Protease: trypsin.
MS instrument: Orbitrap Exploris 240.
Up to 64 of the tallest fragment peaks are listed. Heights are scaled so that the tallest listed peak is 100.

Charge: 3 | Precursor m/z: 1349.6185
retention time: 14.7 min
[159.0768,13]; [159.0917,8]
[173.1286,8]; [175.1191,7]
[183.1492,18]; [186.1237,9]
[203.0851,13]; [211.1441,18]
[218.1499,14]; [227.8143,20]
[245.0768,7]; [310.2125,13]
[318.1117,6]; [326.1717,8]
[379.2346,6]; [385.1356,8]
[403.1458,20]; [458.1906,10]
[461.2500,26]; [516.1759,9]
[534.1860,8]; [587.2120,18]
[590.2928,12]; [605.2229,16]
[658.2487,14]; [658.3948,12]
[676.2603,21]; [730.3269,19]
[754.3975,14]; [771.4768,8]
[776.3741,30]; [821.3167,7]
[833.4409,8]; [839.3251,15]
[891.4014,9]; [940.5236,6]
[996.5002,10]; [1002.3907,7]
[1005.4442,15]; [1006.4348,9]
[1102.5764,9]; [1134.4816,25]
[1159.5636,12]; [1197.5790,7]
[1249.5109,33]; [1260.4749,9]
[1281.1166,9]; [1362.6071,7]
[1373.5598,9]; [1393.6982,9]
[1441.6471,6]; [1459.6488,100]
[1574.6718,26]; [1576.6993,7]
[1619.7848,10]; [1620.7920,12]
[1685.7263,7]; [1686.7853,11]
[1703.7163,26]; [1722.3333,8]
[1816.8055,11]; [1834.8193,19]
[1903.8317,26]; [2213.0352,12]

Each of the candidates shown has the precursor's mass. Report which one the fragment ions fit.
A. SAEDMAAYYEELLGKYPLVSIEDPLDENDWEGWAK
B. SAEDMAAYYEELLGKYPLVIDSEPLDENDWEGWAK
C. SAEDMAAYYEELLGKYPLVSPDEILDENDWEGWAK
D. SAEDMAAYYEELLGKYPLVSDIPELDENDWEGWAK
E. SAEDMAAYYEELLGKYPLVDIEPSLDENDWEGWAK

Answer: A, SAEDMAAYYEELLGKYPLVSIEDPLDENDWEGWAK. Looking at matched b and y ions, we get 27 for A, 24 for B, 23 for C, 23 for D and 22 for E.

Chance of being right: 0.99
Assigned peaks: y2 at 218.15, y4 at 461.25, y5 at 590.29, y6 at 776.37, y7 at 891.40, y8 at 1005.44, y9 at 1134.48, y10 at 1249.51, y11 at 1362.61, y12 at 1459.65, y12++ at 730.33, y13 at 1574.67, y14 at 1703.72, y15 at 1816.81, y16 at 1903.83, y19 at 2213.04, y22++ at 1281.12, b2 at 159.08, b4 at 403.15, b5 at 534.19, b6 at 605.22, b7 at 676.26, b8 at 839.33, b9 at 1002.39, b11 at 1260.47, b12 at 1373.56, b16 at 1834.82, y12-H2O at 1441.65, b4-H2O at 385.14, b5-H2O at 516.18, b6-H2O at 587.21, b7-H2O at 658.25, b8-H2O at 821.32, int PL-CO at 183.15, int GK at 186.12, int MA at 203.09, int PL at 211.14, int ED at 245.08, int PLV at 310.21, int DMA at 318.11, int DPL at 326.17, W immonium at 159.09